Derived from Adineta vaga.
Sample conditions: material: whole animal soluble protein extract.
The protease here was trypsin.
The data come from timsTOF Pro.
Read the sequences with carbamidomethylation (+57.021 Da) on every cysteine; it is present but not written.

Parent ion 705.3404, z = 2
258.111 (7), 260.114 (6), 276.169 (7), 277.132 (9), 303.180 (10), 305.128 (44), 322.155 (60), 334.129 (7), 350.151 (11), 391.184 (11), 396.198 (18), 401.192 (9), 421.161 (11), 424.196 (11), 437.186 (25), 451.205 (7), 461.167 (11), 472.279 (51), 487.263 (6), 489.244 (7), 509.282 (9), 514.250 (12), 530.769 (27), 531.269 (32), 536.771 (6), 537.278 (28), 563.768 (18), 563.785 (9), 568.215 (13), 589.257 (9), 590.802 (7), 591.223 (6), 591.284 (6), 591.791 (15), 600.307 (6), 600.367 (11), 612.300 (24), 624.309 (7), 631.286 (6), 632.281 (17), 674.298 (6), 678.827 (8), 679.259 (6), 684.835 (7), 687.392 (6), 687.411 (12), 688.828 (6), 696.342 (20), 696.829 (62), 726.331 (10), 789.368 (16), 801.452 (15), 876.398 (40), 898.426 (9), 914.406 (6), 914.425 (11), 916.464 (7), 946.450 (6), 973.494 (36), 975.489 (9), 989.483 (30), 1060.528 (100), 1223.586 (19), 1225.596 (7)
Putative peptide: WYSGDNSKPIDK
Confidence: confident
Chemical formula: C63H92N16O21
Precursor error: +2.8 ppm
Cleavages seen: 9 of 11
Observed mass: 1408.666 Da
Annotated peaks: 322.155 is a2+ | 350.151 is b2+ | 437.186 is b3+ | 472.279 is y4+ | 530.769 is y10++ | 531.269 is y10++ M+1 | 591.223 is b5-H2O+ | 600.367 is y5+ | 612.300 is y11++ | 632.281 is b11++ | 687.411 is y6+ | 696.342 is precursor-H2O++ | 696.829 is precursor-NH3++ | 801.452 is y7+ | 916.464 is y8+ | 973.494 is y9+ | 1060.528 is y10+ | 1223.586 is y11+